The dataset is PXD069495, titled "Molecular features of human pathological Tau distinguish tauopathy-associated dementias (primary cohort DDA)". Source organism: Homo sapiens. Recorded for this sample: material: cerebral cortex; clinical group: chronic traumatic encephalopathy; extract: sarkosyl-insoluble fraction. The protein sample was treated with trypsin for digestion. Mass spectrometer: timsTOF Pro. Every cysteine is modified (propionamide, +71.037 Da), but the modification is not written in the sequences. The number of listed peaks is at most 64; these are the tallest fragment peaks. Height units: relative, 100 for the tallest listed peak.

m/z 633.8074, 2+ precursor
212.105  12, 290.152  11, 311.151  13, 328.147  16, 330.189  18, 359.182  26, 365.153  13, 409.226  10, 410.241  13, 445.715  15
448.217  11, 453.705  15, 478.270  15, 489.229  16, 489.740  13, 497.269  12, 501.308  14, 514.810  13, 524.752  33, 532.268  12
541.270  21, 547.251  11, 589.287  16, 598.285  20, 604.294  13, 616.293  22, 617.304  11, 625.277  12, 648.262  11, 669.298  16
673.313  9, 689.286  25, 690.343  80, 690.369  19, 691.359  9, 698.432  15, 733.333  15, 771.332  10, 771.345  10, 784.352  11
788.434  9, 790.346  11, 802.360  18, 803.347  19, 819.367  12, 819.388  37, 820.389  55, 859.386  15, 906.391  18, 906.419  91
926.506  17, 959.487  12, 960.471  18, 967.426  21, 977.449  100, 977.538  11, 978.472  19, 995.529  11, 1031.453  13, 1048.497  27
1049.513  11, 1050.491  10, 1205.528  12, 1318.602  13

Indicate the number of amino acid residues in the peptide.
Residue count: 12.

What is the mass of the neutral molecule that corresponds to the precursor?
The m/z less the proton mass (1.00728), all multiplied by 2, is 1265.600 Da.

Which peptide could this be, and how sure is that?
1) AFAASEGHSHPR - 99%

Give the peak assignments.
| m/z | ion |
|---|---|
| 290.152 | b3+ |
| 409.226 | y3+ |
| 448.217 | b5+ |
| 453.705 | y8++ |
| 489.229 | y9++ |
| 524.752 | y10++ |
| 589.287 | y11-H2O++ |
| 598.285 | y11++ |
| 616.293 | y5-NH3+ |
| 625.277 | parent-NH3++ |
| 673.313 | y6-NH3+ |
| 690.343 | y6+ |
| 771.345 | b8+ |
| 802.360 | y7-NH3+ |
| 819.388 | y7+ |
| 906.419 | y8+ |
| 977.449 | y9+ |
| 1031.453 | y10-NH3+ |
| 1048.497 | y10+ |

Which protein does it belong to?
Protein lin-7 homolog A (LIN7A, O14910), residues 96 to 107; it is shared, with other genes numbering 1.

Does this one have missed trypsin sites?
No.

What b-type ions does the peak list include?
b3, b5 and b8.

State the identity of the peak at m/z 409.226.
mz=409.226; ion=y3+; description=the last 3 residues (HPR), charge 1+